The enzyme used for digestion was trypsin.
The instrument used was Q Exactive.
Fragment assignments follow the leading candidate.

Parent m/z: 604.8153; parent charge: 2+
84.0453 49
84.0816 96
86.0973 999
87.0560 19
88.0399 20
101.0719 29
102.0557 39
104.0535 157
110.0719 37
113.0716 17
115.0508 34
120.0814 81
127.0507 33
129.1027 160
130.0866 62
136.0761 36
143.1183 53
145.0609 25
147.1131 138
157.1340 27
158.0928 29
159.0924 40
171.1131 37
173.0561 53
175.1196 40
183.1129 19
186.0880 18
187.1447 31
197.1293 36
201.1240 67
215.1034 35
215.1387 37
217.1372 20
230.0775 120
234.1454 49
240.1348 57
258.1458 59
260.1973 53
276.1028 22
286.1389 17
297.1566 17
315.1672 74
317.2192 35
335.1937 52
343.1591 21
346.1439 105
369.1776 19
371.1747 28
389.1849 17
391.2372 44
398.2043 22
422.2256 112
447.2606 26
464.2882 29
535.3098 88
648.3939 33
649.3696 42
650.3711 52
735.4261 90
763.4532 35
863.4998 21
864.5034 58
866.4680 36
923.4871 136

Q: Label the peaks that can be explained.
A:
mz,ion
86.0973,immonium L/I
129.1027,y1-H2O
104.0535,immonium M
147.1131,y1
923.4871,y9
422.2256,y4
84.0816,immonium K-NH3
735.4261,y7
535.3098,y5
315.1672,a4
201.1240,internal-SI
130.0866,y1-NH3
258.1458,a3
143.1183,internal-GI-CO
173.0561,b2
335.1937,y3
234.1454,y2
171.1131,internal-GI
866.4680,y8
648.3939,y6
145.0609,a2
276.1028,internal-GMS
343.1591,b4
88.0399,a1
183.1129,internal-SI-H2O
389.1849,internal-IGMS
286.1389,b3

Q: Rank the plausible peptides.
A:
1) N(deam)GIGMSILSTSK (0.98)

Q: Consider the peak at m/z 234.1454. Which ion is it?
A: m/z 234.1454 is identified as y2, representing the last 2 residues (SK), charge 1+.

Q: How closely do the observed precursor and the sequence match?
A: Since the calculated m/z is 604.8132, the error works out to +3.5 ppm.

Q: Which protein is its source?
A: Small ribosomal subunit protein uS8 (rpsH, A0A0K2G9M0), residues 98 to 109.